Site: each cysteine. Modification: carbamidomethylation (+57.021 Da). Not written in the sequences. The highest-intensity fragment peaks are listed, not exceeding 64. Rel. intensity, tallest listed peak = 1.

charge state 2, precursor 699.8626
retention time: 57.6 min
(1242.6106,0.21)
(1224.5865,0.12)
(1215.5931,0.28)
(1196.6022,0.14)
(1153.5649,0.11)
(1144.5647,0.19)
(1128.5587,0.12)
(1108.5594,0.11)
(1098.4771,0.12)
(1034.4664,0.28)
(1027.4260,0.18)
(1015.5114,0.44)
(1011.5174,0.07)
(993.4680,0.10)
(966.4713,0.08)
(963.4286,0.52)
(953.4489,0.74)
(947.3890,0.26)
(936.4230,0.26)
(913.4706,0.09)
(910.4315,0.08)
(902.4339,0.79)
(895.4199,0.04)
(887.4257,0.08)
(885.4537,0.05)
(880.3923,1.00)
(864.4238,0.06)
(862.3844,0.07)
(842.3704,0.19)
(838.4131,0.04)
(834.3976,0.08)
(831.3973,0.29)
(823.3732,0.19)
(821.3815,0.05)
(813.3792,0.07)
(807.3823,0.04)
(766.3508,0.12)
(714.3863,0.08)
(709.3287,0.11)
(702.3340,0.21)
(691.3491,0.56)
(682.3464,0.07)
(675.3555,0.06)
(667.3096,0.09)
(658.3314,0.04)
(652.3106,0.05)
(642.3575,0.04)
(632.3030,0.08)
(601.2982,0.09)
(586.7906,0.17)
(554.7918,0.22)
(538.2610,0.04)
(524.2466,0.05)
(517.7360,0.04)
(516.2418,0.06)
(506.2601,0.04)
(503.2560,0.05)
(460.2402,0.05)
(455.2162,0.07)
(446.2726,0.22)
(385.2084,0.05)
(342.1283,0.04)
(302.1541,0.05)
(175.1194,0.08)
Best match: RNLQYYDISAR
Certainty: confident
Modifications: none
Molecular formula: C61H95N19O19
Theoretical neutral mass: 1397.7052 Da
Intensity explained: 27%
Bonds covered: 8 of 10
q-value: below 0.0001
Precursor neutral mass: 1397.711 Da
Order not shown by the fragments: L3-Q4, I8-S9
Interpreted peaks: 175.1194 (y1), 446.2726 (y4), 658.3314 (b5-NH3), 675.3555 (b5), 691.3491 (precursor-NH3++), 838.4131 (b6), 887.4257 (y7), 936.4230 (b7-NH3), 953.4489 (b7), 1128.5587 (y9), 1153.5649 (b9), 1196.6022 (a10), 1224.5865 (b10), 1242.6106 (y10)

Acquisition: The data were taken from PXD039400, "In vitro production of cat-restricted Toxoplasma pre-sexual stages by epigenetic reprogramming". The study covers Homo sapiens and Toxoplasma gondii RH. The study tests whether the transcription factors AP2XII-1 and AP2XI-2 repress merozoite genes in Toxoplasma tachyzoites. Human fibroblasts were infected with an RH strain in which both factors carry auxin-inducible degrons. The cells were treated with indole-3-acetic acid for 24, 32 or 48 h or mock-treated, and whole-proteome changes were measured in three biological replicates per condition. The sample: strain: RH AP2XII-1 mAID / AP2XI-2 mAID; material: infected human foreskin fibroblast cells; genotype: AP2XII-1 and AP2XI-2 conditional double knockdown (auxin-inducible degron); treatment: indole-3-acetic acid (AP2 depletion); time: 48 h; medium: DMEM with 10% fetal bovine serum. The enzyme used for digestion was trypsin. Mass spectrometer: Q Exactive HF.